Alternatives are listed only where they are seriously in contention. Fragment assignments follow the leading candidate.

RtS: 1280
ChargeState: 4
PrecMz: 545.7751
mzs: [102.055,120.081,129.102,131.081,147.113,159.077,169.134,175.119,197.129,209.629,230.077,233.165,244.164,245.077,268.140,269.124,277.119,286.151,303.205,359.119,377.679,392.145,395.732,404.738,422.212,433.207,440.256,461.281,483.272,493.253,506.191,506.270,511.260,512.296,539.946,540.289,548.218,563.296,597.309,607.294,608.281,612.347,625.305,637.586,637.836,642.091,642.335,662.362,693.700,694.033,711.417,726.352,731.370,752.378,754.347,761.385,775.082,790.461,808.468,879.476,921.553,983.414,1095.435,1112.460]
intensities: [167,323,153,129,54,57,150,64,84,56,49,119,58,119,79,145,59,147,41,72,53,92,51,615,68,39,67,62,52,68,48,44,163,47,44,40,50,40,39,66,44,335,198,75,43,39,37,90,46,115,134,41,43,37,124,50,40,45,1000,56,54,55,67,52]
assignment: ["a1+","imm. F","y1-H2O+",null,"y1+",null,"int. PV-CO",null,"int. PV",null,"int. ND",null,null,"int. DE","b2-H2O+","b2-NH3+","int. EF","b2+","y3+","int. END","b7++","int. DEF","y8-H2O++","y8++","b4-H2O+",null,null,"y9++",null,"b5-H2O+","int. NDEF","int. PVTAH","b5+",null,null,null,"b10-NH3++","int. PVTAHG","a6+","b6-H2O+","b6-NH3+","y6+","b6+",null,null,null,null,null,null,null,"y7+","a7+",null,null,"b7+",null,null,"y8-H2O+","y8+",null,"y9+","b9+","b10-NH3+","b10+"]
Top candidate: ERPGANENDEFIPVTAHGVK [uncertain]; ERPGANENDEFLPVTAHGVK [uncertain]

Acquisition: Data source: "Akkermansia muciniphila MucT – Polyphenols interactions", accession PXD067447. The sample comes from Akkermansia muciniphila ATCC BAA-835. Recorded for this sample: strain: MucT (ATCC BAA-835); material: cells; medium: basal medium; treatment: vehicle control; time: 12 h. Proteins were cut into peptides with trypsin. Fragment spectra were generated by HCD and measured on Orbitrap Exploris 480.